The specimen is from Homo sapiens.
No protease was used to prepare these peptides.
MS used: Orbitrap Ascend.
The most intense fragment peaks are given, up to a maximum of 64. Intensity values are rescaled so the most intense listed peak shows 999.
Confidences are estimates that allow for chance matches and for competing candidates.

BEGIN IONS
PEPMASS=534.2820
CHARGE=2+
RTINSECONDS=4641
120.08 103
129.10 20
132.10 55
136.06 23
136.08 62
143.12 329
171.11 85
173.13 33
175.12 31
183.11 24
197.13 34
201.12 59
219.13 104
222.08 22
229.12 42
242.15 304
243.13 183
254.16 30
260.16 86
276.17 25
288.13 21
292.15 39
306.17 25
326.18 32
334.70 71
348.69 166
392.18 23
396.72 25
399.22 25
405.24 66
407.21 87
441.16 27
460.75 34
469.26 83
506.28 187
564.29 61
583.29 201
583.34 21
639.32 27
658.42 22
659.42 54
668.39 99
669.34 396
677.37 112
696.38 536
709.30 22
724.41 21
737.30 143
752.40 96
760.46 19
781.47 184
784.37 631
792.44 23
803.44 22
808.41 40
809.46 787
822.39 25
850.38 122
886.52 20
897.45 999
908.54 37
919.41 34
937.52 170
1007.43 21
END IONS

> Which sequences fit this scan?
AVLDYVMTR
Posterior probability: 99%

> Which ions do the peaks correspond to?
immonium Y at 136.08, a2 at 143.12, b2 at 171.11, y1 at 175.12, y2 at 276.17, internal-LDY at 392.18, b4 at 399.22, y3 at 407.21, y4 at 506.28, y5 at 669.34, y6 at 784.37, y7 at 897.45

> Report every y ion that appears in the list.
y1, y2, y3, y4, y5, y6 and y7.